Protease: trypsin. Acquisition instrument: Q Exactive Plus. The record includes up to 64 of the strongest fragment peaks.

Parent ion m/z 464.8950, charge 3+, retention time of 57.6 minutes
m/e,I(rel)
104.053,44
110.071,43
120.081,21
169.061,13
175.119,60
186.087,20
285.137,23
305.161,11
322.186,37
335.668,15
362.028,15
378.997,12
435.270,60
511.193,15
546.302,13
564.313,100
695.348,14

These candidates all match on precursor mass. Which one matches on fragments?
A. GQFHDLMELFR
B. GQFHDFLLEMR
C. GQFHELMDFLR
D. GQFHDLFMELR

(A)

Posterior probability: 99%
Explained peaks: 104.053 imm M, 110.071 imm H, 120.081 imm F, 169.061 b_2-NH3, 175.119 y_1, 186.087 b_2, 305.161 a_3, 322.186 y_2, 435.270 y_3, 546.302 y_4-H2O, 564.313 y_4, 695.348 y_5